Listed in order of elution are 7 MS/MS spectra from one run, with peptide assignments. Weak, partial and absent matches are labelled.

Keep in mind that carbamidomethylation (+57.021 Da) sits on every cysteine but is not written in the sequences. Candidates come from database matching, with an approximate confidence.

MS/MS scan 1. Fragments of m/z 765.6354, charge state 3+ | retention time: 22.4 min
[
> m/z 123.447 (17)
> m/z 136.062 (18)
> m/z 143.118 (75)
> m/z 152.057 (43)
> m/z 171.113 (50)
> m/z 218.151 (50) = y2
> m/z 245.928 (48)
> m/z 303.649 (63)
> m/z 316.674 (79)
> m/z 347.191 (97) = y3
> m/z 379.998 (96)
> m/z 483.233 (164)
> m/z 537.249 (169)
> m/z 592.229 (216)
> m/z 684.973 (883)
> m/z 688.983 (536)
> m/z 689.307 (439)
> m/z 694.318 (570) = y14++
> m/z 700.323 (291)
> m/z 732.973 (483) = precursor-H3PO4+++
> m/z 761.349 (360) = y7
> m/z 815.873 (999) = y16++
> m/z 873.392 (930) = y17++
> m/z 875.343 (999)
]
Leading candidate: S(ph)S(ph)SKDSRPSQAAGDNQGDEAK [tentative, 45%]; or S(ph)SS(ph)KDSRPSQAAGDNQGDEAK [doubtful, 30%]; or SS(ph)S(ph)KDSRPSQAAGDNQGDEAK [doubtful, 10%]
Protein match: Thyroid hormone receptor-associated protein 3 (Thrap3, Q569Z6)
Protein positions: 182-202
Precursor neutral mass: 2293.884 Da

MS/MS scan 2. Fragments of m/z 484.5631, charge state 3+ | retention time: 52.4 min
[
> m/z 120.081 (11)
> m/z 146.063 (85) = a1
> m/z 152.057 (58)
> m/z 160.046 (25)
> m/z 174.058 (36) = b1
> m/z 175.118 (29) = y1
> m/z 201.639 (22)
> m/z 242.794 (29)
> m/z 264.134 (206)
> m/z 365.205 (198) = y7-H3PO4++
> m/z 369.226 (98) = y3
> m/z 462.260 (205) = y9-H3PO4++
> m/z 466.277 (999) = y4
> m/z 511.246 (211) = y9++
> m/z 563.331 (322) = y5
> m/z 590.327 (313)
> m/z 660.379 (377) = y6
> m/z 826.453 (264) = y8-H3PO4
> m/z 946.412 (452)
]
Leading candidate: (ac)-MEKPPS(ph)PPPPPR [confident, 99%]
Theoretical neutral mass: 1450.6680 Da
Backbone bonds with an ion: 7 of 11
Protein match: Thioredoxin reductase 3 (Txnrd3, Q99MD6)
Protein positions: 1-12
Precursor neutral mass: 1450.667 Da

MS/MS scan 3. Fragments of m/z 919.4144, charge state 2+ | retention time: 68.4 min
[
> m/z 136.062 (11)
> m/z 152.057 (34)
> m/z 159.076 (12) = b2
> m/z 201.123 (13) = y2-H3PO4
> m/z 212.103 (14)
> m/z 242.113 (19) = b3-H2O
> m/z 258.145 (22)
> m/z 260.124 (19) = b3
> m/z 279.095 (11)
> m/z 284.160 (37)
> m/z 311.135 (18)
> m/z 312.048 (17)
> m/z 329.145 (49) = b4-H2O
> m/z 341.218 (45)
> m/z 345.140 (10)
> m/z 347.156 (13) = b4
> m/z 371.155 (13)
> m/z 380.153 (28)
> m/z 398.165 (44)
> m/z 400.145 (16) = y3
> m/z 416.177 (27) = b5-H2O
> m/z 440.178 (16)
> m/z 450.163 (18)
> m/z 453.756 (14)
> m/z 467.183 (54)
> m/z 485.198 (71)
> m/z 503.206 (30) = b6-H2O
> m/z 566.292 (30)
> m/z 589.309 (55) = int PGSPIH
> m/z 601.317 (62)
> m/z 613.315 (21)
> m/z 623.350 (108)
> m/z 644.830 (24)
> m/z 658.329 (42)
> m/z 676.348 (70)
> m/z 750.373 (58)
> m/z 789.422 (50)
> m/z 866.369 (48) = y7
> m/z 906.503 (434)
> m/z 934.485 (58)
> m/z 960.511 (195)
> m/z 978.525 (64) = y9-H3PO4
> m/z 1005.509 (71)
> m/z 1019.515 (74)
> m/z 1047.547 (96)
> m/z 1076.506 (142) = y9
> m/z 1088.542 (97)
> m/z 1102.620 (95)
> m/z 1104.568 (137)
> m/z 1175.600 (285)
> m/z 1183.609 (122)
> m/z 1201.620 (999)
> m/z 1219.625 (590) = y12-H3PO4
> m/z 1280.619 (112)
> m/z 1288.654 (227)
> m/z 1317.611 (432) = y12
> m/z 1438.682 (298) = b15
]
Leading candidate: SATSSSPGSPIHSLETS(ph)L [tentative, 40%]; or SATSSSPGSPLHSLETS(ph)L [tentative, 40%]; or SATSSSPGSPIHSLET(ph)SL [doubtful, 10%]
Precursor neutral mass: 1836.814 Da

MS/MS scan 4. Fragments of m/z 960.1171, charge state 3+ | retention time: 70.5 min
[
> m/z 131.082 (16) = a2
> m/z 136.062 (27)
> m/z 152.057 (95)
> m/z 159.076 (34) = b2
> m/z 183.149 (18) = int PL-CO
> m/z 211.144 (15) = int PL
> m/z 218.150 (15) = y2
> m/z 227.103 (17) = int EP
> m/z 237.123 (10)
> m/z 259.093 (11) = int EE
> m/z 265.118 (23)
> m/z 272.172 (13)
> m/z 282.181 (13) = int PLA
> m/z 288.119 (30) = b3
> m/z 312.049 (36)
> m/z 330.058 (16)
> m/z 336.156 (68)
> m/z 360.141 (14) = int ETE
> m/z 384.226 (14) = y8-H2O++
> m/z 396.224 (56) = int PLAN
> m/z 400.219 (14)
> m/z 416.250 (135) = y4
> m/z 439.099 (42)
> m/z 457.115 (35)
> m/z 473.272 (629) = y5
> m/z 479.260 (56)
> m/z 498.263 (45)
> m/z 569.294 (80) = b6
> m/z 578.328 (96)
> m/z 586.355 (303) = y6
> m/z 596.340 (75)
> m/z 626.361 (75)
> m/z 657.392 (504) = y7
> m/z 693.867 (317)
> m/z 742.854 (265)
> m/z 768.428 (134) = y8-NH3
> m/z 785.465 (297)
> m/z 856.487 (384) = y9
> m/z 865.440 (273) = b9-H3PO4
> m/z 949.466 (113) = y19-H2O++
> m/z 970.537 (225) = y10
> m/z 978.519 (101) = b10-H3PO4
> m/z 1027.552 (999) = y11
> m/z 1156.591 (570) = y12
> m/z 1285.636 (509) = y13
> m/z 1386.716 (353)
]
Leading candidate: SAEPLANT(ph)VLASETEEEGNAQALGPTAK [tentative, 50%]; or SAEPLANTVLAS(ph)ETEEEGNAQALGPTAK [tentative, 45%]
Protein match: Treacle protein (Tcof1, O08784)
Protein positions: 158-185
Precursor neutral mass: 2877.329 Da

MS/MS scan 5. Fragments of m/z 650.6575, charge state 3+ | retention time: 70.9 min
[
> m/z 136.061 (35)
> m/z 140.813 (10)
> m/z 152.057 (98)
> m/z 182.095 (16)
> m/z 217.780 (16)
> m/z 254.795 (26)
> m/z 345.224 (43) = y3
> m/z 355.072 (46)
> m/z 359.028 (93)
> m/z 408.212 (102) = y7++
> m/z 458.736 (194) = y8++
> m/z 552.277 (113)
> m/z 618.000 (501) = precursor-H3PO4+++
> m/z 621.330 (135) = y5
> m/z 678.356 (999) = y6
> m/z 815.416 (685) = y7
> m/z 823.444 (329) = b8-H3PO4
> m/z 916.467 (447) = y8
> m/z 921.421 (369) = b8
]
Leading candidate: RNS(ph)IEIAGLTHGFEGLR [fairly confident, 90%]
Theoretical neutral mass: 1948.9520 Da
Backbone bonds with an ion: 6 of 16
Protein match: Tyrosine-protein phosphatase non-receptor type 21 (Ptpn21, Q62136)
Protein positions: 635-651
Precursor neutral mass: 1948.951 Da

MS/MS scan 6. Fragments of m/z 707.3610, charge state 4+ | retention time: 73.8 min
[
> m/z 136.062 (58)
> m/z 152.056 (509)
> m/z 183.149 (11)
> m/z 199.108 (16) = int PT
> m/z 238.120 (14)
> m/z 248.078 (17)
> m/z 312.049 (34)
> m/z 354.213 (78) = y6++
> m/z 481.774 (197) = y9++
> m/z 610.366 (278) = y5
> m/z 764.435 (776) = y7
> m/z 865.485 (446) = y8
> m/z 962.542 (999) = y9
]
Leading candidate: S(ph)KS(ph)PPKVPIVIQDDSLPTGPPPQIR [doubtful, 35%]; or SKS(ph)PPKVPIVIQDDS(ph)LPTGPPPQIR [doubtful, 20%]; or S(ph)KSPPKVPIVIQDDS(ph)LPTGPPPQIR [doubtful, 5%]; or other [tentative, 40%]
Precursor neutral mass: 2825.415 Da

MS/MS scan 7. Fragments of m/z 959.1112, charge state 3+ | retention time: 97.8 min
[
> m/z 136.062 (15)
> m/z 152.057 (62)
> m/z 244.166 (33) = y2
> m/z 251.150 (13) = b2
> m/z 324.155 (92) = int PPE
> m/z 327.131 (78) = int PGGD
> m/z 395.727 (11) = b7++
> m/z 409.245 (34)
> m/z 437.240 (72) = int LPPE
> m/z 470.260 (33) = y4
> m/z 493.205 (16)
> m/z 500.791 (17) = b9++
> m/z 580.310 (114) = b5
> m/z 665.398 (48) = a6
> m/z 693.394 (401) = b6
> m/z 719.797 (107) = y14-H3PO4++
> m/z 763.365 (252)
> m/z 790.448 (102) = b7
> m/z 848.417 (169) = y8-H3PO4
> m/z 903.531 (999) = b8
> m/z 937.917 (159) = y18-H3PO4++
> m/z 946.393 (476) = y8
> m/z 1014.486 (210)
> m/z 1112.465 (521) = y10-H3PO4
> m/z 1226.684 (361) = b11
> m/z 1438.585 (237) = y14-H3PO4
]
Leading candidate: HLLTDLPLPPELPGGDPS(ph)PPDS(ph)PEPK [fairly confident, 90%]
Theoretical neutral mass: 2874.3130 Da
Backbone bonds with an ion: 10 of 25
Protein match: Cyclin-dependent kinase 12 (Cdk12, Q14AX6)
Protein positions: 660-685
Precursor neutral mass: 2874.312 Da

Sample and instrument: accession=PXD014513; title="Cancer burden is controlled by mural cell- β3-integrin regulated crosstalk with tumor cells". Sample: Mus musculus. Experimental condition: extract: TiO2 phosphopeptide enrichment. The proteins underwent trypsin digestion. Instrument = Q Exactive Plus.